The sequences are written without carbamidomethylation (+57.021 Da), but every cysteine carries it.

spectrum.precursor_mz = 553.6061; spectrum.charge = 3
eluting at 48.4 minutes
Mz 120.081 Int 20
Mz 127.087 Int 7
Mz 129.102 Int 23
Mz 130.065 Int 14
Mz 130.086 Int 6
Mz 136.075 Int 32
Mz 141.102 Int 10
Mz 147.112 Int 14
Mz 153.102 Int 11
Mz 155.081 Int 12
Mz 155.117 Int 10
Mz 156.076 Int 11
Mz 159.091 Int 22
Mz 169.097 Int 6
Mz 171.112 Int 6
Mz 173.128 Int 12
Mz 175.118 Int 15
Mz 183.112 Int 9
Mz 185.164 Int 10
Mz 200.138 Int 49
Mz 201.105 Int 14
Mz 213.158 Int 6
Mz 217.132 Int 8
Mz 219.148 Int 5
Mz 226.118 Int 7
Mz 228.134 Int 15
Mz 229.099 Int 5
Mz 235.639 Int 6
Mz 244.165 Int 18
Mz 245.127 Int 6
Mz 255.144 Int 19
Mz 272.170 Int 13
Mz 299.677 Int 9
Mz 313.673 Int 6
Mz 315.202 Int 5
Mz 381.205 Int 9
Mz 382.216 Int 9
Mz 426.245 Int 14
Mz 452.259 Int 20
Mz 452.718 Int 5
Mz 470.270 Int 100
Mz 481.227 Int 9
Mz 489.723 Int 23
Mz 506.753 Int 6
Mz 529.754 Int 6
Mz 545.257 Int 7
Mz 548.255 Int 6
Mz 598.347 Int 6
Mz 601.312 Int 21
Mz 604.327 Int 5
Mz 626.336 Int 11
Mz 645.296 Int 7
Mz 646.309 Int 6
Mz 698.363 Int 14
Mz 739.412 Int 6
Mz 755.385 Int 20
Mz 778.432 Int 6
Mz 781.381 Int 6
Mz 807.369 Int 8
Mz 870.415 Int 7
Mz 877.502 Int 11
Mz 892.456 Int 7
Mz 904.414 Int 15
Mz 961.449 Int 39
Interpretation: PQRPFYDGPMPTPR (secure, 99%)
Chemical formula: C75H111N21O20S
Monoisotopic mass: 1657.8035 Da
Matched intensity: 52%
Bond coverage: 11 of 13
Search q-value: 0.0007
Organism: Mus musculus
Observed mass: 1657.796 Da
Order taken from the database: P4-F5, P11-T12
Peaks accounted for:
175.118	y1
272.170	y2
470.270	y4
235.639	y4^2+
601.312	y5
698.363	y6
755.385	y7
870.415	y8
781.381	y13^2+
226.118	b2
382.216	b3
626.336	b5
313.673	b5^2+
452.718	b7^2+
961.449	b8
481.227	b8^2+
529.754	b9^2+
255.144	y2-NH3
452.259	y4-H2O
598.347	a5
127.087	int GP-CO
155.081	int GP
201.105	int PM-CO
217.132	int PF-CO
229.099	int PM
245.127	int PF
120.081	imm. F
136.075	imm. Y

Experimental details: organism=Mus musculus. Experimental condition: material: male germ cells; fraction: fraction 5. Digestion of the proteins employed trypsin. The measurements used Q Exactive HF as the mass spectrometer and HCD for fragmentation.